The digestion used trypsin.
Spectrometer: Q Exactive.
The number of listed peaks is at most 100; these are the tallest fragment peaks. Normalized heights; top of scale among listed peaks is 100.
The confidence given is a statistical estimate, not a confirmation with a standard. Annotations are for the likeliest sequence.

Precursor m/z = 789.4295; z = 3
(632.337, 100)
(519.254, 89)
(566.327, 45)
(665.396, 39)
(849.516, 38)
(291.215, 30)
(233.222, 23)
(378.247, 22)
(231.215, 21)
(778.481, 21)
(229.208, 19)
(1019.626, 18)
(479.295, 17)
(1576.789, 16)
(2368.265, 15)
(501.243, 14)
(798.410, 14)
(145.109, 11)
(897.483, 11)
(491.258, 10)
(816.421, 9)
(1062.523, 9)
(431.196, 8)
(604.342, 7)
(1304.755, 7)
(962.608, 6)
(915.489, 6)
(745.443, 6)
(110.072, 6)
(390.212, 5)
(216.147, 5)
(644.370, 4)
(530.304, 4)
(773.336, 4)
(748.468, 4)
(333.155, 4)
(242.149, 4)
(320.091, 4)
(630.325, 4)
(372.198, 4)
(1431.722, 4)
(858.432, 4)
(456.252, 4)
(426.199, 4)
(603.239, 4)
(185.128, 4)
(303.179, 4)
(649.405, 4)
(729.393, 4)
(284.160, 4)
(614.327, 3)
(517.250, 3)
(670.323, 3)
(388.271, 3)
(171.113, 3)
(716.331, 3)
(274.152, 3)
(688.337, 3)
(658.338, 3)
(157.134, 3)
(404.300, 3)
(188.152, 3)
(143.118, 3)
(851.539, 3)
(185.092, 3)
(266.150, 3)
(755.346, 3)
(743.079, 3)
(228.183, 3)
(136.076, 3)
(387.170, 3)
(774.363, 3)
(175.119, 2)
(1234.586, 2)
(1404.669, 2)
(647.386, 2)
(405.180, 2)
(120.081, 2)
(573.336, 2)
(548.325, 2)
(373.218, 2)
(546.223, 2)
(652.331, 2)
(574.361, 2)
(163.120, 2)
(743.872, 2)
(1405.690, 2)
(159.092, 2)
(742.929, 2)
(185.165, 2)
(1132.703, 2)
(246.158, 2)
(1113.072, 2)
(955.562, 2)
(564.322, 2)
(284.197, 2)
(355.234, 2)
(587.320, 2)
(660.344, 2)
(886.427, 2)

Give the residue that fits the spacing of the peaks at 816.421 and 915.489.
Delta = 99.068; match: valine (V) (residue mass 99.068).

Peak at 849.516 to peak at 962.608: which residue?
A residue mass of 113.084, that of leucine or isoleucine (L/I), matches the observed gap of 113.092.

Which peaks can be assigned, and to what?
{"143.118": "GL-CO internal", "145.109": "cleaved tag", "157.134": "IA-CO internal", "171.113": "GL internal", "185.092": "PS internal", "185.128": "IA internal", "188.152": "a1", "216.147": "b1", "242.149": "GIA internal", "266.150": "PSV-H2O internal", "284.160": "PSV internal", "284.197": "LGI internal", "291.215": "y1", "303.179": "b2", "320.091": "M[+15.9949]N[+0.9840]G internal", "355.234": "LGIA internal", "372.198": "b3-H2O", "378.247": "y2", "390.212": "b3", "431.196": "PSVM[+15.9949] internal", "479.295": "y3", "491.258": "a4", "501.243": "b4-H2O", "519.254": "b4", "546.223": "PSVM[+15.9949]N[+0.9840] internal", "566.327": "y4", "604.342": "a5", "614.327": "b5-H2O", "632.337": "b5", "644.370": "y12-NH3++", "647.386": "y5-H2O", "665.396": "y5", "729.393": "b6", "778.481": "y6", "798.410": "b7-H2O", "816.421": "b7", "849.516": "y7", "897.483": "b8-H2O", "915.489": "b8", "962.608": "y8", "1019.626": "y9", "1062.523": "b9", "1132.703": "y10", "1234.586": "b11", "1304.755": "y12", "1404.669": "b13"}

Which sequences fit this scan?
[+144.1021]-ASSEIPSVM[+15.9949]N[+0.9840]GLGIAIVSTSK[+144.1021]
Probability correct: 95%

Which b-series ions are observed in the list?
b1, b2, b3, b4, b5, b6, b7, b8, b9, b11 and b13.

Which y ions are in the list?
y1, y2, y3, y4, y5, y6, y7, y8, y9, y10 and y12.

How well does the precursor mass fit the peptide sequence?
Referenced to the computed m/z of 789.4291, the error is +0.5 ppm.

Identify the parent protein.
Small ribosomal subunit protein uS8 (rpsH, Q5F5U1), residues 88 to 108.